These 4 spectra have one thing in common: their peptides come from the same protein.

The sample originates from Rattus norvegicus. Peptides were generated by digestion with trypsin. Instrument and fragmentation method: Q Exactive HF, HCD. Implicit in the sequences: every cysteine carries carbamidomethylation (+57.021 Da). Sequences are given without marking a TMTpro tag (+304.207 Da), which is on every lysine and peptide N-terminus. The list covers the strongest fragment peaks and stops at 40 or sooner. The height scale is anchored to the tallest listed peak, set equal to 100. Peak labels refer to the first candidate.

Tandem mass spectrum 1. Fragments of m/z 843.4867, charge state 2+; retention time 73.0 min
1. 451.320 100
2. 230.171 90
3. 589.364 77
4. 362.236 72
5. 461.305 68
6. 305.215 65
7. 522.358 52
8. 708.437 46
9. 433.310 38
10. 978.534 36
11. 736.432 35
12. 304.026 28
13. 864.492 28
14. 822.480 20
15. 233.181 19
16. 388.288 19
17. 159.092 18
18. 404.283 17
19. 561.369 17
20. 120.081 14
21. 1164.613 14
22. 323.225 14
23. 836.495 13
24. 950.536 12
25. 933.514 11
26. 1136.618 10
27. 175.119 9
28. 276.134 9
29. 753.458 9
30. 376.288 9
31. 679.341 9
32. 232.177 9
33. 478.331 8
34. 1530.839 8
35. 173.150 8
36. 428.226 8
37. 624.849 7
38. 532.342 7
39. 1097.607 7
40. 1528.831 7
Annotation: [(451.32, "y_1"), (522.36, "y_2"), (708.44, "y_3"), (822.48, "y_4"), (950.54, "y_5"), (1097.61, "y_6"), (362.24, "b_1"), (461.31, "b_2"), (589.36, "b_3"), (736.43, "b_4"), (864.49, "b_5"), (978.53, "b_6"), (1164.61, "b_7"), (933.51, "y_5-NH3"), (433.31, "a_2"), (561.37, "a_3"), (836.50, "a_5"), (1136.62, "a_7"), (276.13, "internal QF"), (120.08, "immonium F"), (159.09, "immonium W"), (305.22, "tag ion")]
Proposed sequence: GVQFQNWAK, probability 99%

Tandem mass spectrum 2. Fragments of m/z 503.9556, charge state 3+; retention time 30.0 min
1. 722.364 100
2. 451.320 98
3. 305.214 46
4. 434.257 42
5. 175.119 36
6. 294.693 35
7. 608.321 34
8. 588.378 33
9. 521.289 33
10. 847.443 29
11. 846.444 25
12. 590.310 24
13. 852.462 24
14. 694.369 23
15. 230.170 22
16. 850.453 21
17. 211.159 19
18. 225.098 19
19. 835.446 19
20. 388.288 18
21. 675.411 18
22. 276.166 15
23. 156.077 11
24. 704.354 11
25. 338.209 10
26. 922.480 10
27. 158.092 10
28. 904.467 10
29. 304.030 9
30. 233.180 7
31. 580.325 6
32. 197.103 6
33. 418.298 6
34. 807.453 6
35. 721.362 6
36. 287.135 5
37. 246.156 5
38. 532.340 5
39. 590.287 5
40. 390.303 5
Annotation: [(451.32, "y_1"), (588.38, "y_2"), (294.69, "y_2(2+)"), (675.41, "y_3"), (338.21, "y_3(2+)"), (434.26, "b_1"), (521.29, "b_2"), (608.32, "b_3"), (722.36, "b_4"), (835.45, "b_5"), (922.48, "b_6"), (590.31, "b_3-H2O"), (704.35, "b_4-H2O"), (904.47, "b_6-H2O"), (580.33, "a_3"), (694.37, "a_4"), (807.45, "a_5"), (197.10, "internal SH-CO"), (225.10, "internal SH"), (305.21, "tag ion")]
Proposed sequence: ESSNLSHK, probability 99%

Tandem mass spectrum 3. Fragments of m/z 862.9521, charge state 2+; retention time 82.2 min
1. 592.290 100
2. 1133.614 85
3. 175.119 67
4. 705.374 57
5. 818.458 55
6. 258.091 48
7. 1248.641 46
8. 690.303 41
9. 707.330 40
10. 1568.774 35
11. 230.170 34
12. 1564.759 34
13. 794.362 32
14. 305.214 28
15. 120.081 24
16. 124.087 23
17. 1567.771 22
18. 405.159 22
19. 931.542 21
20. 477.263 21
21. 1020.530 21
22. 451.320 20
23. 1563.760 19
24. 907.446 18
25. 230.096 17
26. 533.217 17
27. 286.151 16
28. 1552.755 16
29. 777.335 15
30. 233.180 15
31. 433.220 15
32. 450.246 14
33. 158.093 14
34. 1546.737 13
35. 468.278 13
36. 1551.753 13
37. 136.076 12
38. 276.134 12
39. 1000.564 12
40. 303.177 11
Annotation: [(175.12, "y_1"), (303.18, "y_2"), (450.25, "y_3"), (707.33, "y_5"), (794.36, "y_6"), (907.45, "y_7"), (1020.53, "y_8"), (1133.61, "y_9"), (1248.64, "y_10"), (477.26, "b_2"), (592.29, "b_3"), (705.37, "b_4"), (818.46, "b_5"), (931.54, "b_6"), (158.09, "y_1-NH3"), (286.15, "y_2-NH3"), (433.22, "y_3-NH3"), (690.30, "y_5-NH3"), (777.34, "y_6-NH3"), (1000.56, "b_7-H2O"), (230.10, "internal PC-CO"), (258.09, "internal PC"), (276.13, "internal FQ"), (405.16, "internal PCF"), (533.22, "internal PCFQ"), (120.08, "immonium F"), (305.21, "tag ion")]
Proposed sequence: GDDILLSPCFQR, probability 99%

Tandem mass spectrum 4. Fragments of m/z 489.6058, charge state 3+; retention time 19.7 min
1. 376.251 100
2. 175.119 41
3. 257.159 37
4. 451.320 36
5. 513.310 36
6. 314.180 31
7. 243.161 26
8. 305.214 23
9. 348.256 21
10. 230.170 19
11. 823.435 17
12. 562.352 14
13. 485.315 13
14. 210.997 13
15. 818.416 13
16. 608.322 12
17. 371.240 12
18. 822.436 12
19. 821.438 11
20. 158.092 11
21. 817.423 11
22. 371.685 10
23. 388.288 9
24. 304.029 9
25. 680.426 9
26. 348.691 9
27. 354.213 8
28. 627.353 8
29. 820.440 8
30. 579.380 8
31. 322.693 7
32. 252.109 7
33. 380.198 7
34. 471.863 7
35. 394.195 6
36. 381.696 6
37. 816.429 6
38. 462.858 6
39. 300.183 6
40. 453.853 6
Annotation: [(451.32, "y_1"), (579.38, "y_2"), (680.43, "y_3"), (376.25, "b_1"), (513.31, "b_2"), (257.16, "b_2(2+)"), (627.35, "b_3"), (314.18, "b_3(2+)"), (394.20, "b_4(2+)"), (562.35, "y_2-NH3"), (823.44, "y_4-NH3"), (348.26, "a_1"), (485.32, "a_2"), (252.11, "internal HN"), (305.21, "tag ion")]
Proposed sequence: AHNCTQK, probability 99%

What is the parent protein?
L-gulonolactone oxidase (Gulo, P10867).

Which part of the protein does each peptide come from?
GVQFQNWAK (7-15), ESSNLSHK (287-294), GDDILLSPCFQR (346-357), AHNCTQK (399-405).

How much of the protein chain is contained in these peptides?
36 of 440 residues, which is 8%.